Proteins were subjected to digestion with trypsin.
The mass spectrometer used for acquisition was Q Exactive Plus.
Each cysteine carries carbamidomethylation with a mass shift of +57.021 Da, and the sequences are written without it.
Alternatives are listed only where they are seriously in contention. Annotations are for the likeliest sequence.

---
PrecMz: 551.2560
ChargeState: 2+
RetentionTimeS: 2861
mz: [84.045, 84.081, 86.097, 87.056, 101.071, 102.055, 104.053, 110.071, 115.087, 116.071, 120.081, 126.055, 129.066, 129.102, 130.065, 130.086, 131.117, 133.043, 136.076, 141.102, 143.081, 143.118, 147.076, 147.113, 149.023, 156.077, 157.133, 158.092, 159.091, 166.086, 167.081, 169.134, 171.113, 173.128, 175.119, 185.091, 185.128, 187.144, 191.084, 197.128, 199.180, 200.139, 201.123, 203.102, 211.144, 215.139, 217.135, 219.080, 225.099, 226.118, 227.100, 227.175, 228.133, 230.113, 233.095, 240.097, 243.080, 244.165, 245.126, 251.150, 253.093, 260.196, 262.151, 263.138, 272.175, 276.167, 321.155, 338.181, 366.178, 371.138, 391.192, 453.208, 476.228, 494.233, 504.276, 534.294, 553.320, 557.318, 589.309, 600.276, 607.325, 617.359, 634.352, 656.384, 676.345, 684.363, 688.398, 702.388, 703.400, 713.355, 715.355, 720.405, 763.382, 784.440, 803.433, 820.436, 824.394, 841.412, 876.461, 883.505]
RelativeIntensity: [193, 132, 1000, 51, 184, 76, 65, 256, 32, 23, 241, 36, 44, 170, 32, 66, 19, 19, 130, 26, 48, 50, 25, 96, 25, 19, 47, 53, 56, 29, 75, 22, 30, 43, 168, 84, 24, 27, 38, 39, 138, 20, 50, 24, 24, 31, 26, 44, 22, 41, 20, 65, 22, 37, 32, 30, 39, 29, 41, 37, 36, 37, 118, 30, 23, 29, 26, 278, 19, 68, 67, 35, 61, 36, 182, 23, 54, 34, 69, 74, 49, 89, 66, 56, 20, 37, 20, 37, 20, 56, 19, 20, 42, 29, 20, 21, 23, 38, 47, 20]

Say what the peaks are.
175.119 (y1 +R) | 338.181 (y2 +Y) | 453.208 (y3 +D) | 600.276 (y4 +F) | 713.355 (y5 +I) | 841.412 (y6 +Q) | 158.092 (y1-NH3) | 321.155 (y2-NH3) | 824.394 (y6-NH3) | 243.080 (b2-H2O) | 371.138 (b3-H2O) | 102.055 (a1) | 233.095 (a2) | 84.045 (Imm-E-H2O) | 86.097 (Imm-L/I) | 101.071 (Imm-Q) | 104.053 (Imm-M) | 120.081 (Imm-F) | 136.076 (Imm-Y)

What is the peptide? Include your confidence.
EMQIFDYR
Posterior probability: 0.99

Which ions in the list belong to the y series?
y1, y2, y3, y4, y5 and y6.